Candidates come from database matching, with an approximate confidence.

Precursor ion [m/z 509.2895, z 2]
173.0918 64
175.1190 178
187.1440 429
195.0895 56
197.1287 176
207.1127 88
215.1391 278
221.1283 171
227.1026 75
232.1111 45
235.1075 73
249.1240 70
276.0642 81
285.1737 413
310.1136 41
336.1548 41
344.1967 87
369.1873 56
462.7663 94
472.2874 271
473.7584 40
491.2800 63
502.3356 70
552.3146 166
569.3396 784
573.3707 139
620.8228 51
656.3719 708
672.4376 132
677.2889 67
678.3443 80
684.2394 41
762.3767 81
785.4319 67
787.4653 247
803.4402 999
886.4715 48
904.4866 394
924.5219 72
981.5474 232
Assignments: 175.1190 (y1+), 472.2874 (y4+), 569.3396 (y5+), 285.1737 (y5++), 656.3719 (y6+), 803.4402 (y7+), 904.4866 (y8+), 215.1391 (b2+), 552.3146 (y5-NH3+), 785.4319 (y7-H2O+), 886.4715 (y8-H2O+), 197.1287 (b2-H2O+), 344.1967 (b3-H2O+), 187.1440 (a2+), 207.1127 (internal-FS-CO), 221.1283 (internal-TF-CO), 235.1075 (internal-FS), 249.1240 (internal-TF), 336.1548 (internal-TFS)
Best hit: ITFSPPLSR - 0.99
Mods: none; Elemental formula: C47H76N12O13; Backbone bonds with an ion: 6 of 8; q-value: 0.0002; Measured neutral mass: 1016.564 Da; Order not shown by the fragments: P6-S8
Probable second peptide in the scan: ATDC(+57.02)VGHDVATLLR [z=3] - 173.0918 (b2+), 502.3356 (y4+), 573.3707 (y5+), 672.4376 (y6+), 787.4653 (y7+), 924.5219 (y8+), 981.5474 (y9+)

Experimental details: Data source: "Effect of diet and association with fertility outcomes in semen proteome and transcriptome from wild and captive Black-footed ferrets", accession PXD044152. Taxonomy: Mustela nigripes. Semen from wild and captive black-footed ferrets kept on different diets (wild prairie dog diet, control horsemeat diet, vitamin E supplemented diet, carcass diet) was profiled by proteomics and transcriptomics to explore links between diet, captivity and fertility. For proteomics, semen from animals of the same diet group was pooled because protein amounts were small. Sample details: material: semen (pooled by diet group); method: C18 nanoLC 60 min, Orbitrap Exploris 480, data-dependent acquisition. Cleaved with trypsin.